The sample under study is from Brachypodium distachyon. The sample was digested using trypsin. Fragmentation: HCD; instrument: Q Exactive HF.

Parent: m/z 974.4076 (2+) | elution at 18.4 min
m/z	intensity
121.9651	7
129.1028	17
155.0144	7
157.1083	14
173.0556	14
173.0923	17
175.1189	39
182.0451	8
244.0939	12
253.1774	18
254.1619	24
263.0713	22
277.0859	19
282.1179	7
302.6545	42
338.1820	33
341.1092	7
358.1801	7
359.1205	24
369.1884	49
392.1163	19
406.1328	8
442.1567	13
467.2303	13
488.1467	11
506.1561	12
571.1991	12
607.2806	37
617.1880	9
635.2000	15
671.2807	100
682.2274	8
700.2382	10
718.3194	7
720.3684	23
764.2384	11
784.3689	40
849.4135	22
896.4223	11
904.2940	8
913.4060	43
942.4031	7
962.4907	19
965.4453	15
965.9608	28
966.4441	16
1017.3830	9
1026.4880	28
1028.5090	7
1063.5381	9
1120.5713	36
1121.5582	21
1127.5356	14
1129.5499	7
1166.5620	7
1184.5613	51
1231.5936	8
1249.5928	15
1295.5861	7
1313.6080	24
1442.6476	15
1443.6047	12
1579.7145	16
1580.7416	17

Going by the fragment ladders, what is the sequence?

Precursor neutral mass is 1946.801 Da (m/z 974.4076, charge state 2+).

y ladder from the C-terminus, baseline water + proton = 19.018:
y1 175.1189: +156.1011 = R
y2 338.1820: +163.0631 = Y
y3 467.2303: +129.0483 = E
y5 671.2807: +204.0504 = a gap that fits G + M(+15.99) (order open)
y6 784.3689: +113.0882 = L/I
y7 913.4060: +129.0371 = E
y8 1026.4880: +113.0820 = L/I
y9 1127.5356: +101.0476 = T
y10 1184.5613: +57.0257 = G
y11 1313.6080: +129.0467 = E
y12 1442.6476: +129.0396 = E
Delta mass, final y ion to intact peptide (MH+): 505.16 = a stretch that the mass alone does not identify

Start at 1.007 (a proton) and follow the b series from the N-terminus:
b2 173.0556: +172.0483 = a gap that fits D + G (order open)
b3 244.0939: +71.0383 = A
b4 359.1205: +115.0266 = D
b5 506.1561: +147.0356 = M(+15.99)
b6 635.2000: +129.0439 = E
b7 764.2384: +129.0384 = E

Together the steps give (172.0483 Da)ADM[+15.9949]EEGTLEL(204.0504 Da)EYR, with each open stretch written as its mass. Leu and Ile weigh the same, so both are written L.

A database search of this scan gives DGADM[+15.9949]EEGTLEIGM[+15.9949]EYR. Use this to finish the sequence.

Gap 172.0483 -> DG (172.048)
Gap 204.0504 -> GM[+15.9949] (204.057)
Total: 1946.787 Da calculated, 1946.801 Da from the precursor.

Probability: 99%
Annotated peaks: [(175.1189, "y1+"), (338.1820, "y2+"), (467.2303, "y3+"), (671.2807, "y5+"), (784.3689, "y6+"), (913.4060, "y7+"), (1026.4880, "y8+"), (1127.5356, "y9+"), (1184.5613, "y10+"), (1313.6080, "y11+"), (1442.6476, "y12+"), (173.0556, "b2+"), (244.0939, "b3+"), (359.1205, "b4+"), (506.1561, "b5+"), (635.2000, "b6+"), (764.2384, "b7+"), (157.1083, "y1-H2O+"), (607.2806, "y5-CH4SO+"), (720.3684, "y6-CH4SO+"), (849.4135, "y7-CH4SO+"), (962.4907, "y8-CH4SO+"), (1063.5381, "y9-CH4SO+"), (1166.5620, "y10-H2O+"), (1295.5861, "y11-H2O+"), (341.1092, "b4-H2O+"), (442.1567, "b5-CH4SO+"), (488.1467, "b5-H2O+"), (571.1991, "b6-CH4SO+"), (617.1880, "b6-H2O+"), (700.2382, "b7-CH4SO+"), (904.2940, "b9-H2O+"), (1017.3830, "b10-H2O+"), (942.4031, "parent-CH4SO++"), (263.0713, "DM[+15.9949] internal"), (277.0859, "M[+15.9949]E internal")]